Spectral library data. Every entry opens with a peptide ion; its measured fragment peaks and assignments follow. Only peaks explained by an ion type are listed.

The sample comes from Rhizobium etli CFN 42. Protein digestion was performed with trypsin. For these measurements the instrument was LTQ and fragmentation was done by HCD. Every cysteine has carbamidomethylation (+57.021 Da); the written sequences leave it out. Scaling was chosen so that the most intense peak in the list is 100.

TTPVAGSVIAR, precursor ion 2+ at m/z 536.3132
<peaks>
169.134  42 "internal-PV-CO"
171.113  4 "internal-VA"
175.108  15 "a2"
175.119  11 "y1"
197.129  30 "internal-PV"
203.103  13 "b2"
268.166  10 "internal-PVA"
300.156  4 "b3"
435.265  73 "y9²⁺"
545.344  6 "y5"
602.364  31 "y6"
673.401  100 "y7"
772.470  23 "y8"
869.523  53 "y9"
</peaks>
Match confidence: very strong

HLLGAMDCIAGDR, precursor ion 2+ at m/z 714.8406
<peaks>
110.072  35 "immonium H"
175.119  22 "y1"
223.156  54 "a2"
251.151  70 "b2"
346.225  24 "b3-H2O"
364.235  9 "b3"
691.321  15 "y6"
705.834  5 "precursor-H2O²⁺"
806.349  6 "y7"
937.387  9 "y8"
1008.424  7 "y9"
1065.448  50 "y10"
1178.531  100 "y11"
1291.616  21 "y12"
</peaks>
Match confidence: very strong

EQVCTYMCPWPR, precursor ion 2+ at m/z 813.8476
<peaks>
136.076  17 "immonium Y"
175.119  18 "y1"
240.098  50 "b2-H2O"
241.082  8 "b2-NH3"
258.109  45 "b2"
272.172  29 "y2"
339.167  29 "b3-H2O"
357.177  9 "b3"
555.305  38 "y4"
715.335  44 "y5"
846.375  48 "y6"
1009.440  62 "y7"
1110.487  76 "y8"
1270.519  100 "y9"
1369.586  52 "y10"
</peaks>
Match confidence: very strong

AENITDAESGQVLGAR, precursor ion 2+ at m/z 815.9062
<peaks>
173.093  6 "a2"
175.119  15 "y1"
201.087  16 "b2"
303.178  12 "y3"
315.131  46 "b3"
400.220  13 "a4"
416.263  11 "y4"
428.215  7 "b4"
700.412  15 "y7"
787.444  34 "y8"
916.486  29 "y9"
987.524  38 "y10"
1102.552  48 "y11"
1185.589  7 "y12-H2O"
1203.599  100 "y12"
1316.684  9 "y13"
</peaks>
Match confidence: very strong

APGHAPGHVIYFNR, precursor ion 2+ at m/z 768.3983
<peaks>
110.072  5 "immonium H"
141.102  3 "a2"
175.119  10 "y1"
195.088  4 "internal-GH"
209.103  7 "internal-HA"
266.125  3 "internal-GHA"
292.141  5 "internal-PGH"
335.183  8 "a4"
363.178  19 "b4"
406.220  12 "a5"
416.204  4 "b5-H2O"
434.215  23 "b5"
551.794  4 "y9²⁺"
587.312  4 "y10²⁺"
599.294  4 "y4"
655.843  7 "y11²⁺"
684.352  5 "y12²⁺"
712.380  6 "y5"
732.880  8 "y13²⁺"
759.393  6 "precursor-H2O²⁺"
811.449  5 "y6"
948.508  4 "y7"
1085.556  4 "y9-NH3"
1102.580  100 "y9"
1173.618  26 "y10"
1310.676  3 "y11"
1367.698  5 "y12"
</peaks>
Match confidence: very strong